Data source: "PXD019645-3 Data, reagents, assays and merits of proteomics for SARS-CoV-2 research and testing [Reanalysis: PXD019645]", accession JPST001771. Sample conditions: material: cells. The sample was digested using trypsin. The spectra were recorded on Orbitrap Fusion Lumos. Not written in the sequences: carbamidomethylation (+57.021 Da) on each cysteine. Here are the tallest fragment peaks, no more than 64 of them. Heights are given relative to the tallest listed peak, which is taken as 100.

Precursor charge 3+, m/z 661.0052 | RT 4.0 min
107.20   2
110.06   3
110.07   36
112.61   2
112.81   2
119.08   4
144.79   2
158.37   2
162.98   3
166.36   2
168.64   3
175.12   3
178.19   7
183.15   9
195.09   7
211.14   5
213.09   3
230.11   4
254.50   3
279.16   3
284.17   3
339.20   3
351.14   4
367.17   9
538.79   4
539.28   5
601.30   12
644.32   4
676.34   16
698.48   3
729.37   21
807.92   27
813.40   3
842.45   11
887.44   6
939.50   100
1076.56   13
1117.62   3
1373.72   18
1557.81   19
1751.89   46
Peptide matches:
#1 TQHGPSPTVHPIQSPQNR (confidence 99%)
PTMs: none; Molecular formula: C84H133N29O27; Precursor error: +0.6 ppm; Share of listed intensity explained: 82%; Bonds covered: 10 of 17; Precursor neutral mass: 1979.994 Da
Peak identities: 110.07: immonium H | 175.12: y(1) | 183.15: internal PI-CO | 195.09: internal HG | 211.14: internal PI | 213.09: b(2)-NH3 | 230.11: b(2) | 339.20: internal PIQ | 367.17: b(3) | 538.79: y(9)++ | 601.30: y(5) | 729.37: y(6) | 807.92: y(15)++ | 842.45: y(7) | 887.44: b(9)-H2O | 939.50: y(8) | 1076.56: y(9) | 1373.72: y(12) | 1557.81: y(14) | 1751.89: y(16)